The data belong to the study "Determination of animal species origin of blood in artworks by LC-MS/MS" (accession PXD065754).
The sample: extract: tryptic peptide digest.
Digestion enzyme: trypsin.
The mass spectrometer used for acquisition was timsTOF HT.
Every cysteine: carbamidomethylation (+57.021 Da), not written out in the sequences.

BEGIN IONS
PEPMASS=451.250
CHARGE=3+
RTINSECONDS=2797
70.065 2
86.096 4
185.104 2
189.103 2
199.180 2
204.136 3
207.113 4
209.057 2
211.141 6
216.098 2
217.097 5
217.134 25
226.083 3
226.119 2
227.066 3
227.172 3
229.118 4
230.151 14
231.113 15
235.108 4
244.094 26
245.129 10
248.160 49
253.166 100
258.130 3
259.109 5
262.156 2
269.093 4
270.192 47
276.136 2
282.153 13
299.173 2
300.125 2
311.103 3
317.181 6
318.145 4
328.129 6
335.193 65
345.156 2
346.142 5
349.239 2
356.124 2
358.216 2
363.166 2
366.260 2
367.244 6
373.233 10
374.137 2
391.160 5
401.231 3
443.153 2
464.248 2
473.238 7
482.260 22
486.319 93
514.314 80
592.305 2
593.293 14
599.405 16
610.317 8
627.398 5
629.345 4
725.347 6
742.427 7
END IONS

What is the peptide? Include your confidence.
IRPFLDQFSTK
Estimated confidence: 0.99

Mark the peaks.
70.07: imm. P
86.10: imm. L/I
207.11: int FS-28
216.10: int DQ-28
217.10: int FS-18
217.13: int PF-28
229.12: int LD
230.15: y2-18
235.11: int FS
244.09: int DQ
245.13: int PF
248.16: y2
253.17: b2-17
270.19: b2
276.14: int QF
317.18: y3-18
335.19: y3
345.16: int QFS-18
349.24: b3-18
358.22: int PFL
363.17: int QFS
367.24: b3
391.16: int DQF
401.23: int RPF
464.25: y4-18
473.24: int PFLD
482.26: y4
486.32: a4
514.31: b4
592.31: y5-18
593.29: y5-17
599.41: a5
610.32: y5
627.40: b5
725.35: y6
742.43: b6

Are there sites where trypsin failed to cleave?
The peptide contains none.

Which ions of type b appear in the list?
b2, b3, b4, b5 and b6.

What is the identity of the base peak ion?
m/z 253.166 is due to b2-17, that is, the first 2 residues (IR), charge 1+ after loss of ammonia.

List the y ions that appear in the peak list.
y2, y3, y4, y5 and y6.